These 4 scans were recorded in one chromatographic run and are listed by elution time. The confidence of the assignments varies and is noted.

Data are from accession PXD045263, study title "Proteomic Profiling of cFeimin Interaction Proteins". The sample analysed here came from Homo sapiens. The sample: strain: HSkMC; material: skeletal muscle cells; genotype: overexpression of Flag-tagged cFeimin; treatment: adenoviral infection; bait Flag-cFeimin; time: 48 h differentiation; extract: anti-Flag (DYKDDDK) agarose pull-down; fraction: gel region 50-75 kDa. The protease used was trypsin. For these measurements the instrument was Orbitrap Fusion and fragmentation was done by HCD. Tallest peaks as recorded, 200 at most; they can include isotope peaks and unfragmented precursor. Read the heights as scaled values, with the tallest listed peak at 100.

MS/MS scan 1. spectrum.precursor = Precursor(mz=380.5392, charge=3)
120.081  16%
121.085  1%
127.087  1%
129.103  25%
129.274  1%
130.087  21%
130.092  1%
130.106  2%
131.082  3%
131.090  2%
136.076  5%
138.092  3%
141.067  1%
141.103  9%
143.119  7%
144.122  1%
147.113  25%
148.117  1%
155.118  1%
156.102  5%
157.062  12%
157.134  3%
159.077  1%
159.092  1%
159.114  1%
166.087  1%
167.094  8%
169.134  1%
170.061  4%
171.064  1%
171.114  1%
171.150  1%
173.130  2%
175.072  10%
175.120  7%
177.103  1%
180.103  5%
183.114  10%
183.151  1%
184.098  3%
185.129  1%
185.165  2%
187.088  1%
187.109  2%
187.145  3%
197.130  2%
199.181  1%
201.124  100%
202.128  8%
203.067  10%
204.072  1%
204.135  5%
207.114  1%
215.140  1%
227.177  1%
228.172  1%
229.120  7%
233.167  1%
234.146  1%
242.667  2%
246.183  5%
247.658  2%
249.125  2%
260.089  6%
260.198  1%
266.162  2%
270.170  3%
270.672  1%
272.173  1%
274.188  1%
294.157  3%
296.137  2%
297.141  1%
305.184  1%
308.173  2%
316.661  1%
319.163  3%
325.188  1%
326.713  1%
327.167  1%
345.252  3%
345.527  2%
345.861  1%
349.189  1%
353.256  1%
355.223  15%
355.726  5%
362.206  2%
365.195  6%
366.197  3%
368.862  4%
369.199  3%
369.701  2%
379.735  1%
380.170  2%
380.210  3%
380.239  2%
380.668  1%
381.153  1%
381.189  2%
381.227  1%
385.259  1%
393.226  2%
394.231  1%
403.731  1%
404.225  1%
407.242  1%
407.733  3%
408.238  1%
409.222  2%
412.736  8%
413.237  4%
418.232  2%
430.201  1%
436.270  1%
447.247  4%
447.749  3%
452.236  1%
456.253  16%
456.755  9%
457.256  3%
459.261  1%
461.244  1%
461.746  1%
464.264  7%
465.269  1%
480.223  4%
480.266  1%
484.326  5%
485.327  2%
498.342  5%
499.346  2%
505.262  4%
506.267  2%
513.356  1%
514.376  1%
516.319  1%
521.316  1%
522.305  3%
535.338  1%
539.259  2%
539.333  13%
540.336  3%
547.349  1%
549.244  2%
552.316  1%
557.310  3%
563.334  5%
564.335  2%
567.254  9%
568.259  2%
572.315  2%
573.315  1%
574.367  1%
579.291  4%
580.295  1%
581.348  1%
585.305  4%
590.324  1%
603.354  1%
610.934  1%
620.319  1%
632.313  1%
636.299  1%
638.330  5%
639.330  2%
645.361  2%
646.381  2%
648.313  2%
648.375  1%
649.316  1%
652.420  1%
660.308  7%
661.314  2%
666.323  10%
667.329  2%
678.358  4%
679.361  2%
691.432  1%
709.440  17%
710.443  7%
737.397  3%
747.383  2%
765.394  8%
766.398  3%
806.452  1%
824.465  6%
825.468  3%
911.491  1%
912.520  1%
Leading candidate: DLSDGIH[Carbamidomethyl]VVK (90%)
Matched peaks:
  147.113 y1 +K
  246.183 y2 +V
  345.252 y3 +V
  173.130 y3++
  539.333 y4 +H[Carbamidomethyl]
  270.170 y4++
  652.420 y5 +I
  326.713 y5++
  709.440 y6 +G
  355.223 y6++
  824.465 y7 +D
  412.736 y7++
  911.491 y8 +S
  456.253 y8++
  229.120 b2 +DL
  129.103 y1-H2O
  130.087 y1-NH3
  228.172 y2-H2O
  522.305 y4-NH3
  806.452 y7-H2O
  403.731 y7-H2O++
  404.225 y7-NH3++
  447.247 y8-H2O++
  201.124 a2
  143.119 internal GI-CO
  171.114 internal GI
  175.072 internal SD-CO
  203.067 internal SD
  260.089 internal SDG
  266.162 internal H[Carbamidomethyl]V-CO
  294.157 internal H[Carbamidomethyl]V
  308.173 internal IH[Carbamidomethyl]
  365.195 internal GIH[Carbamidomethyl]
  393.226 internal H[Carbamidomethyl]VV
  407.242 internal IH[Carbamidomethyl]V
  464.264 internal GIH[Carbamidomethyl]V
  480.223 internal DGIH[Carbamidomethyl]
  144.122 internal GI-CO iso1
  148.117 y1 iso1
  202.128 a2 iso1
  204.072 internal SD iso1
  270.672 y4++ iso1
  355.726 y6++ iso1
  366.197 internal GIH[Carbamidomethyl] iso1
  413.237 y7++ iso1
  447.749 y8-H2O++ iso1
  456.755 y8++ iso1
  457.256 y8++ iso2
  465.269 internal GIH[Carbamidomethyl]V iso1
  540.336 y4 iso1
  710.443 y6 iso1
  825.468 y7 iso1

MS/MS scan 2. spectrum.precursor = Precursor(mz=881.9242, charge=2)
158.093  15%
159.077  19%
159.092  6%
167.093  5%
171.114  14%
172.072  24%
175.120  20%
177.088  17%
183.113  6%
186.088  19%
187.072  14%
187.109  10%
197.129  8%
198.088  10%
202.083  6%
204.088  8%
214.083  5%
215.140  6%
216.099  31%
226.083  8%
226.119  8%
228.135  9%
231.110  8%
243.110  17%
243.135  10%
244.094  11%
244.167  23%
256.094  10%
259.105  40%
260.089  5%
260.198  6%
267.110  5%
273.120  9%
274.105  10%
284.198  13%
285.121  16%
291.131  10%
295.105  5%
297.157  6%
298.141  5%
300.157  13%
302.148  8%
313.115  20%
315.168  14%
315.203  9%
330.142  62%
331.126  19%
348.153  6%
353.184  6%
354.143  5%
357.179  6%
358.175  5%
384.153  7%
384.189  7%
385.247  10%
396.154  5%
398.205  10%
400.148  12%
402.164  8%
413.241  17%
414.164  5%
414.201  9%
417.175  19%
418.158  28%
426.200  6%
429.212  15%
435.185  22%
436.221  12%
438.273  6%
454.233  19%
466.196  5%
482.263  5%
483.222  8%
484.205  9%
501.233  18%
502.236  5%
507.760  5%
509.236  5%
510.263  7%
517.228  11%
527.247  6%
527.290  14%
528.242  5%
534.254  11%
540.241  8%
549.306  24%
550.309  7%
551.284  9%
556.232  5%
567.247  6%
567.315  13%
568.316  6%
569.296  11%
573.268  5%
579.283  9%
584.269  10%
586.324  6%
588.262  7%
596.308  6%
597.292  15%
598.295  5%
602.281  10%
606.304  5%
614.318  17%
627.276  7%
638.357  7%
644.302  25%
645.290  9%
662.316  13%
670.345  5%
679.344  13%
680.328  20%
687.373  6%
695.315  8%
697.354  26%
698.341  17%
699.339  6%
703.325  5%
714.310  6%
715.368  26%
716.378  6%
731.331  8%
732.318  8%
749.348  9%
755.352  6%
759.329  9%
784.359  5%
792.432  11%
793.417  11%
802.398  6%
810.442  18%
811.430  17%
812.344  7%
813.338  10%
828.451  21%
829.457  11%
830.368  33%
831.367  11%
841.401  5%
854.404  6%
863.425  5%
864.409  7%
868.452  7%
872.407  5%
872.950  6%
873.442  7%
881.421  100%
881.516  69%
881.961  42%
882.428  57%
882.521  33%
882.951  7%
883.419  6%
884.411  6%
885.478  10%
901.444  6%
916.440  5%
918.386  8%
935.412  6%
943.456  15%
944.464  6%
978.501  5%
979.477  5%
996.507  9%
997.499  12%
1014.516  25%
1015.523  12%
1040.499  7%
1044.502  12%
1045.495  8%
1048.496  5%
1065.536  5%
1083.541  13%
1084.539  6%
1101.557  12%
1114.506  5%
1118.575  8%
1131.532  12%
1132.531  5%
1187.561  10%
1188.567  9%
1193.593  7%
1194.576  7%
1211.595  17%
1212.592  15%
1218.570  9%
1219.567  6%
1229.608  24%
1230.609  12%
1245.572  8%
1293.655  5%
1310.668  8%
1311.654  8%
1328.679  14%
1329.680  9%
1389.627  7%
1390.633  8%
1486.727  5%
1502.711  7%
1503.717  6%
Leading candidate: LGIENSTLGESQVSGNAS (99%)
Matched peaks:
  177.088 y2 +AS
  291.131 y3 +N
  348.153 y4 +G
  435.185 y5 +S
  534.254 y6 +V
  662.316 y7 +Q
  749.348 y8 +S
  935.412 y10 +GE
  1048.496 y11 +L
  171.114 b2 +LG
  284.198 b3 +I
  413.241 b4 +E
  527.290 b5 +N
  614.318 b6 +S
  715.368 b7 +T
  828.451 b8 +L
  885.478 b9 +G
  1014.516 b10 +E
  1101.557 b11 +S
  1229.608 b12 +Q
  1328.679 b13 +V
  159.077 y2-H2O
  273.120 y3-H2O
  274.105 y3-NH3
  330.142 y4-H2O
  331.126 y4-NH3
  417.175 y5-H2O
  418.158 y5-NH3
  517.228 y6-NH3
  644.302 y7-H2O
  645.290 y7-NH3
  731.331 y8-H2O
  732.318 y8-NH3
  918.386 y10-NH3
  1131.532 y12-H2O
  1218.570 y13-H2O
  510.263 b5-NH3
  596.308 b6-H2O
  597.292 b6-NH3
  697.354 b7-H2O
  698.341 b7-NH3
  810.442 b8-H2O
  811.430 b8-NH3
  868.452 b9-NH3
  996.507 b10-H2O
  1083.541 b11-H2O
  1211.595 b12-H2O
  1310.668 b13-H2O
  1311.654 b13-NH3
  385.247 a4
  586.324 a6
  687.373 a7
  158.093 internal NA-CO
  172.072 internal GN
  186.088 internal NA
  187.072 internal GE
  187.109 internal VS
  197.129 internal TL-H2O
  198.088 internal SQ-H2O
  202.083 internal NS
  215.140 internal TL
  216.099 internal SQ
  226.083 internal EN-H2O
  228.135 internal QV
  243.110 internal GNA
  243.135 internal IE
  244.094 internal EN
  259.105 internal SGN
  297.157 internal SQV-H2O
  300.157 internal GIE
  315.168 internal SQV
  357.179 internal IEN
  358.175 internal VSGN
  402.164 internal GESQ
  414.201 internal GIEN
  598.295 b6-NH3 iso1
  699.339 b7-NH3 iso1
  716.378 b7 iso1
  829.457 b8 iso1
  1015.523 b10 iso1
  1084.539 b11-H2O iso1
  1132.531 y12-H2O iso1
  1212.592 b12-H2O iso1
  1219.567 y13-H2O iso1
  1230.609 b12 iso1
  1329.680 b13 iso1

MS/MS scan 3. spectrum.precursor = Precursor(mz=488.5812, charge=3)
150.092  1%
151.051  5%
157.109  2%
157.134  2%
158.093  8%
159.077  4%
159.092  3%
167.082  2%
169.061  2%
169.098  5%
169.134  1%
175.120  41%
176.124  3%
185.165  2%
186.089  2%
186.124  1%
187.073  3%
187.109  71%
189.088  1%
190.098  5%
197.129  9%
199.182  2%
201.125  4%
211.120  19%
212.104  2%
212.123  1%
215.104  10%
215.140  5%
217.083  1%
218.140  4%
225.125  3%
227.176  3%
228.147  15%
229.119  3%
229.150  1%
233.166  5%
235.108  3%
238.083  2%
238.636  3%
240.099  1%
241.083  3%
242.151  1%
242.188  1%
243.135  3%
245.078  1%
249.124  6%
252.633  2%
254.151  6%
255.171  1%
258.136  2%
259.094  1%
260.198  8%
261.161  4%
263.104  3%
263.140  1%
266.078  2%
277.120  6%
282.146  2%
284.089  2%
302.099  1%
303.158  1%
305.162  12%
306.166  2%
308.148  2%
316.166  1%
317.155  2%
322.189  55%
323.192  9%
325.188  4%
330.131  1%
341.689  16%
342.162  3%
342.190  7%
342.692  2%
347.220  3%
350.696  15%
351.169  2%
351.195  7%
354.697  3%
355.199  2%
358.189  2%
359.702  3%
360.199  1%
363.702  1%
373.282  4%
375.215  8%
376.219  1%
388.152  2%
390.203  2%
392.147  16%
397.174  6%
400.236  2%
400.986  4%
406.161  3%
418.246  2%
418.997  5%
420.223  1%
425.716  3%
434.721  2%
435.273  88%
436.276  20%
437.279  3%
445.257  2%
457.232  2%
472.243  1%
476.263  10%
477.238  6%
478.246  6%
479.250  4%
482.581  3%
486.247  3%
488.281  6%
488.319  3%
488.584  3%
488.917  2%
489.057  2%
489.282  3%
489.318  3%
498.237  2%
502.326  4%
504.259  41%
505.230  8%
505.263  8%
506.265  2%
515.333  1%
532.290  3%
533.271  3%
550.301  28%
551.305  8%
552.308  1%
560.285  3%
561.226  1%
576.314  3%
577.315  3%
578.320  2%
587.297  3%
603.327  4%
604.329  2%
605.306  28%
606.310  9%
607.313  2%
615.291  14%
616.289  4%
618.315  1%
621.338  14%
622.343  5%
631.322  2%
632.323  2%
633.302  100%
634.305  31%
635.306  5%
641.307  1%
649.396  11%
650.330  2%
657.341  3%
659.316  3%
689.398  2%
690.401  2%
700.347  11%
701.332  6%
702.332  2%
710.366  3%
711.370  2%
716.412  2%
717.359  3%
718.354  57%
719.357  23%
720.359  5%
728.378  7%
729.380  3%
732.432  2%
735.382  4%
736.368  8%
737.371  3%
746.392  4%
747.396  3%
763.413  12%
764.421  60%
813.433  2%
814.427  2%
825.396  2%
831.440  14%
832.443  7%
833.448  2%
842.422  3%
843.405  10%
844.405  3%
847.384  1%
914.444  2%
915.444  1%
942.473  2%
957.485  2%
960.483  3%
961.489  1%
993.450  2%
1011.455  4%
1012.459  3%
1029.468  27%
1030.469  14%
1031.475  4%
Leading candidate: ARFEELN[Ammonia-loss]ADLFR (75%)
Matched peaks:
  175.120 y1 +R
  322.189 y2 +F
  435.273 y3 +L
  218.140 y3++
  550.301 y4 +D
  621.338 y5 +A
  718.354 y6 +N[Ammonia-loss]
  831.440 y7 +L
  960.483 y8 +E
  228.147 b2 +AR
  375.215 b3 +F
  504.259 b4 +E
  252.633 b4++
  633.302 b5 +E
  317.155 b5++
  746.392 b6 +L
  843.405 b7 +N[Ammonia-loss]
  914.444 b8 +A
  1029.468 b9 +D
  157.109 y1-H2O
  158.093 y1-NH3
  305.162 y2-NH3
  418.246 y3-NH3
  532.290 y4-H2O
  533.271 y4-NH3
  603.327 y5-H2O
  700.347 y6-H2O
  701.332 y6-NH3
  351.169 y6-NH3++
  813.433 y7-H2O
  942.473 y8-H2O
  211.120 b2-NH3
  358.189 b3-NH3
  486.247 b4-H2O
  615.291 b5-H2O
  308.148 b5-H2O++
  728.378 b6-H2O
  825.396 b7-H2O
  1011.455 b9-H2O
  347.220 a3
  476.263 a4
  605.306 a5
  482.581 precursor-H2O+++
  488.584 precursor+++
  159.077 internal AD-CO
  169.061 internal N[Ammonia-loss]A
  187.073 internal AD
  201.125 internal DL-CO
  215.140 internal EL-CO
  225.125 internal EL-H2O
  229.119 internal DL
  233.166 internal LF-CO
  241.083 internal EE-H2O
  243.135 internal EL
  249.124 internal FE-CO
  259.094 internal EE
  261.161 internal LF
  277.120 internal FE
  282.146 internal LN[Ammonia-loss]A
  284.089 internal N[Ammonia-loss]AD
  388.152 internal FEE-H2O
  397.174 internal LN[Ammonia-loss]AD
  406.161 internal FEE
  176.124 y1 iso1
  212.123 b2-NH3 iso1
  229.150 b2 iso1
  306.166 y2-NH3 iso1
  323.192 y2 iso1
  376.219 b3 iso1
  436.276 y3 iso1
  437.279 y3 iso2
  488.917 precursor+++ iso1
  505.263 b4 iso1
  506.265 b4 iso2
  551.305 y4 iso1
  552.308 y4 iso2
  604.329 y5-H2O iso1
  606.310 a5 iso1
  607.313 a5 iso2
  616.289 b5-H2O iso1
  622.343 y5 iso1
  634.305 b5 iso1
  635.306 b5 iso2
  702.332 y6-NH3 iso1
  719.357 y6 iso1
  720.359 y6 iso2
  729.380 b6-H2O iso1
  747.396 b6 iso1
  832.443 y7 iso1
  833.448 y7 iso2
  844.405 b7 iso1
  915.444 b8 iso1
  961.489 y8 iso1
  1012.459 b9-H2O iso1
  1030.469 b9 iso1
  1031.475 b9 iso2

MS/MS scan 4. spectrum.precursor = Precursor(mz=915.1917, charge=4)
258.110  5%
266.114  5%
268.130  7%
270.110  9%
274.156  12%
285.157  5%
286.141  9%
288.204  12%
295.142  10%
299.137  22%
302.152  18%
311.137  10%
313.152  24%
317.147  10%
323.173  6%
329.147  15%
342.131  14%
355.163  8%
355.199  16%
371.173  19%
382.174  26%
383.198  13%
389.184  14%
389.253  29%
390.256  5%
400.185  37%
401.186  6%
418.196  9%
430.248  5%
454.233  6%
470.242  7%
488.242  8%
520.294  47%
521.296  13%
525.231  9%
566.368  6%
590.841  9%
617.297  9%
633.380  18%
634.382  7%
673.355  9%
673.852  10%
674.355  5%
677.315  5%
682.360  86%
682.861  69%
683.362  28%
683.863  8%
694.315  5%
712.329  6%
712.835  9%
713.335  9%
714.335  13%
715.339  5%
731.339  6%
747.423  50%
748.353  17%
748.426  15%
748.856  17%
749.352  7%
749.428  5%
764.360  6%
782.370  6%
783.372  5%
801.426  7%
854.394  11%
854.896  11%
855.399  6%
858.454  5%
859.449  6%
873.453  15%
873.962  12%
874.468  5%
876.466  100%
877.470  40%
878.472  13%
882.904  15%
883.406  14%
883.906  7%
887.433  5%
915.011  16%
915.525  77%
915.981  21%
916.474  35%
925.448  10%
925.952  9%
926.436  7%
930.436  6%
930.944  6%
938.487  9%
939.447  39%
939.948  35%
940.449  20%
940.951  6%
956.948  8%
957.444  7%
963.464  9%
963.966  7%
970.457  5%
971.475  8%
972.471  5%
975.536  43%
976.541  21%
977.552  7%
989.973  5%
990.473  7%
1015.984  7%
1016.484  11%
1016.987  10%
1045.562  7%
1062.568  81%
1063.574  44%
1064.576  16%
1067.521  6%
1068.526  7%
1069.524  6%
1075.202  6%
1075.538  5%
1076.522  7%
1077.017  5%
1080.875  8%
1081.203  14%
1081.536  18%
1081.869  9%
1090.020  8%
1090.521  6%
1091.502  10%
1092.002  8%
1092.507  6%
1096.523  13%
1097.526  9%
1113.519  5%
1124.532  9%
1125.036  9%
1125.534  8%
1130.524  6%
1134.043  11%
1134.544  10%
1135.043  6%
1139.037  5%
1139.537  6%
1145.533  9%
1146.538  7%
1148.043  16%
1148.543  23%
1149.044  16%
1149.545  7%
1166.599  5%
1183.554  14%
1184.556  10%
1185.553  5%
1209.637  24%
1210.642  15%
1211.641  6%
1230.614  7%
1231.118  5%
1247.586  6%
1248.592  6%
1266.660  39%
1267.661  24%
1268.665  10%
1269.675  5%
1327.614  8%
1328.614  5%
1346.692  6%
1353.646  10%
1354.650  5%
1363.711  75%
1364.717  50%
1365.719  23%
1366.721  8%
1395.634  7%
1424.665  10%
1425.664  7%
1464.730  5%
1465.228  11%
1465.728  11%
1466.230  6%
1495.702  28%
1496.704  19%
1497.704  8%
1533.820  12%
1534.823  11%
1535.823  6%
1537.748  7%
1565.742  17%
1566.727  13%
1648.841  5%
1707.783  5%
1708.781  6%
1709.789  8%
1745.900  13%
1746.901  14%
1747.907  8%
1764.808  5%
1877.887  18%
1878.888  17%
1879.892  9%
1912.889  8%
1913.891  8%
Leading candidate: SAASTPAGSPDGSLPEHHAAAPN[Deamidated]GLPGFSVENIMTLR (85%)
Matched peaks:
  288.204 y2 +LR
  389.253 y3 +T
  520.294 y4 +M
  633.380 y5 +I
  747.423 y6 +N
  876.466 y7 +E
  975.536 y8 +V
  1062.568 y9 +S
  1209.637 y10 +F
  1266.660 y11 +G
  1363.711 y12 +P
  682.360 y12++
  1533.820 y14 +GL
  1648.841 y15 +N[Deamidated]
  1745.900 y16 +P
  873.453 y16++
  1464.730 y28++
  1080.875 y32+++
  317.147 b4
  418.196 b5 +T
  1912.889 b21
  956.948 b21++
  1091.502 b24++ +PN[Deamidated]G
  1148.043 b25++ +L
  858.454 y7-H2O
  1346.692 y12-NH3
  673.355 y12-H2O++
  673.852 y12-NH3++
  299.137 b4-H2O
  400.185 b5-H2O
  712.329 b9-H2O
  1139.037 b25-H2O++
  268.130 internal STP-H2O
  270.110 internal PDG
  286.141 internal STP
  302.152 internal PGF
  313.152 internal PAGS
  355.163 internal AAPN[Deamidated]
  355.199 internal GSLP
  383.198 internal PN[Deamidated]GL
  389.184 internal PGFS
  525.231 internal PAGSPD
  617.297 internal PGFSVE
  390.256 y3 iso1
  401.186 b5-H2O iso1
  521.296 y4 iso1
  634.382 y5 iso1
  674.355 y12-NH3++ iso1
  682.861 y12++ iso1
  683.362 y12++ iso2
  683.863 y12++ iso3
  748.426 y6 iso1
  749.428 y6 iso2
  873.962 y16++ iso1
  874.468 y16++ iso2
  877.470 y7 iso1
  878.472 y7 iso2
  957.444 b21++ iso1
  976.541 y8 iso1
  977.552 y8 iso2
  1063.574 y9 iso1
  1064.576 y9 iso2
  1081.203 y32+++ iso1
  1081.536 y32+++ iso2
  1081.869 y32+++ iso3
  1092.002 b24++ iso1
  1092.507 b24++ iso2
  1139.537 b25-H2O++ iso1
  1148.543 b25++ iso1
  1149.044 b25++ iso2
  1149.545 b25++ iso3
  1210.642 y10 iso1
  1211.641 y10 iso2
  1267.661 y11 iso1
  1268.665 y11 iso2
  1269.675 y11 iso3
  1364.717 y12 iso1
  1365.719 y12 iso2
  1366.721 y12 iso3
  1465.228 y28++ iso1
  1465.728 y28++ iso2
  1466.230 y28++ iso3
  1534.823 y14 iso1
  1535.823 y14 iso2
  1746.901 y16 iso1
  1747.907 y16 iso2
  1913.891 b21 iso1